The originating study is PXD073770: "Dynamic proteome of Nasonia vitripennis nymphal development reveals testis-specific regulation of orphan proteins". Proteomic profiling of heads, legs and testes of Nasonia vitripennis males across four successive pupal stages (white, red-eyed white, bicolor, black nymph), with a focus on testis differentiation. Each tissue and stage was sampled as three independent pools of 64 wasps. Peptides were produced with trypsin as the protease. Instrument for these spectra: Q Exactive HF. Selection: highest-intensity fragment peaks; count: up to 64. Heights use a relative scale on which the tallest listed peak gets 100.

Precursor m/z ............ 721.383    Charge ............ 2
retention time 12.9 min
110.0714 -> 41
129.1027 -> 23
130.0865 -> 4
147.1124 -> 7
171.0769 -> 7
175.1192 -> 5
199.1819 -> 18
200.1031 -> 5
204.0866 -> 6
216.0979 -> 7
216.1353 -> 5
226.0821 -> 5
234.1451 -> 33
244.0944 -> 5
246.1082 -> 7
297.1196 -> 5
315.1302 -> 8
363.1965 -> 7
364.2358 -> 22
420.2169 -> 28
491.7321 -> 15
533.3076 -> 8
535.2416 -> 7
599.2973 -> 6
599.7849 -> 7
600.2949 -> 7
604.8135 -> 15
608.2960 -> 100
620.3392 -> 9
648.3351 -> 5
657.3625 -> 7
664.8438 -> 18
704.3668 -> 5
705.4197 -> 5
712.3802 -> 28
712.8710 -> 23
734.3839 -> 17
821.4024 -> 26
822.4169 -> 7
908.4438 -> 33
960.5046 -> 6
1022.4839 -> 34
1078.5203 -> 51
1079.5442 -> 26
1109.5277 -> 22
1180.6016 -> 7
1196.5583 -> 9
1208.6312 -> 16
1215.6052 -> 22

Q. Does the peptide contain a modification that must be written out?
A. No, there is none to report.

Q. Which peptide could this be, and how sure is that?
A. ILHGQRPYNESK - 0.99

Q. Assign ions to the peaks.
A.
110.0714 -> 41 [imm H]
129.1027 -> 23 [y1-18]
130.0865 -> 4 [y1-17]
147.1124 -> 7 [y1]
171.0769 -> 7 [?]
175.1192 -> 5 [?]
199.1819 -> 18 [a2]
200.1031 -> 5 [?]
204.0866 -> 6 [?]
216.0979 -> 7 [int NE-28]
216.1353 -> 5 [y2-18]
226.0821 -> 5 [int NE-18]
234.1451 -> 33 [y2]
244.0944 -> 5 [int NE]
246.1082 -> 7 [?]
297.1196 -> 5 [?]
315.1302 -> 8 [?]
363.1965 -> 7 [?]
364.2358 -> 22 [b3]
420.2169 -> 28 [?]
491.7321 -> 15 [?]
533.3076 -> 8 [?]
535.2416 -> 7 [?]
599.2973 -> 6 [y10-18^2]
599.7849 -> 7 [y10-17^2]
600.2949 -> 7 [?]
604.8135 -> 15 [b10^2]
608.2960 -> 100 [y10^2]
620.3392 -> 9 [?]
648.3351 -> 5 [b11^2]
657.3625 -> 7 [?]
664.8438 -> 18 [y11^2]
704.3668 -> 5 [?]
705.4197 -> 5 [b6]
712.3802 -> 28 [p-18^2]
712.8710 -> 23 [p-17^2]
734.3839 -> 17 [?]
821.4024 -> 26 [?]
822.4169 -> 7 [?]
908.4438 -> 33 [?]
960.5046 -> 6 [?]
1022.4839 -> 34 [?]
1078.5203 -> 51 [y9]
1079.5442 -> 26 [?]
1109.5277 -> 22 [?]
1180.6016 -> 7 [?]
1196.5583 -> 9 [?]
1208.6312 -> 16 [b10]
1215.6052 -> 22 [y10]
Probable second peptide in the scan: SGTSSNSSNSLGSTR, charge 2, m/z 721.33; its peaks: y1 175.1192, b3 246.1082, y5 533.3076, y6 620.3392, y7 734.3839, y9 908.4438, y10 1022.4839, y11 1109.5277, y12 1196.5583